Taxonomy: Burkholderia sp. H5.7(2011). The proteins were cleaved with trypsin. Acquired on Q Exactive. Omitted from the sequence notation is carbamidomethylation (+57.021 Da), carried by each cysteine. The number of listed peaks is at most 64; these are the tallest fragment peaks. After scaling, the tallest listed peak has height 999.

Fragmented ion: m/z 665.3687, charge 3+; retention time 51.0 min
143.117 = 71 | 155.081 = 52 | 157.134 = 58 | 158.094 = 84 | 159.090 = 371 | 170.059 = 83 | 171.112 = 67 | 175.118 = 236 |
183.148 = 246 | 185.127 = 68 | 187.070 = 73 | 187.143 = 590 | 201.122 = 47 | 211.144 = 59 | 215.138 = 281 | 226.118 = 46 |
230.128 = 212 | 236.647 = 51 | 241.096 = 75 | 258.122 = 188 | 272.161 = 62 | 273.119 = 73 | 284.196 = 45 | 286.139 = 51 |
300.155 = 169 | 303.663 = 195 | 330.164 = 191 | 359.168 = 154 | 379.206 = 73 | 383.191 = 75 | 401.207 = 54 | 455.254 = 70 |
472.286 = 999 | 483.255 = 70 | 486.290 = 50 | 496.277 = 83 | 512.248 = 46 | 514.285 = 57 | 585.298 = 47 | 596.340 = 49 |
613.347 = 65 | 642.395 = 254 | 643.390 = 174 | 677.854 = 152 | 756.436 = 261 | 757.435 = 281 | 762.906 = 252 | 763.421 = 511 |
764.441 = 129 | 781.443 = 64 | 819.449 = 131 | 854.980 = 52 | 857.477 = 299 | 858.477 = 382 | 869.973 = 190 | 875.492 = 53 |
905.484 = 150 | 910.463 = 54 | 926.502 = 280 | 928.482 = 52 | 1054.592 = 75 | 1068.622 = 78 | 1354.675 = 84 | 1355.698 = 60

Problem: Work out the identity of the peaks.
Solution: 175.118 = y1, 472.286 = y4, 236.647 = y4(2+), 642.395 = y6, 756.436 = y7, 857.477 = y8, 215.138 = b2, 330.164 = b3, 401.207 = b4, 514.285 = b5, 613.347 = b6, 158.094 = y1-NH3, 455.254 = y4-NH3, 383.191 = b4-H2O, 496.277 = b5-H2O, 187.143 = a2, 486.290 = a5, 226.118 = internal-AGP, 273.119 = internal-TNG, 284.196 = internal-ALV, 286.139 = internal-VAD, 300.155 = internal-LDA, 483.255 = internal-PITNG, 596.340 = internal-PITNGI

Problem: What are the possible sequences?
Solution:
#1 TLDALVADAGPITNGIPLSR (confident)

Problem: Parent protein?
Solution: Phosphate starvation-inducible protein PhoH (WI38_02560, A0A102NEF8, Burkholderia ubonensis), residues 192 to 211.

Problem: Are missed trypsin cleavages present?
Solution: No.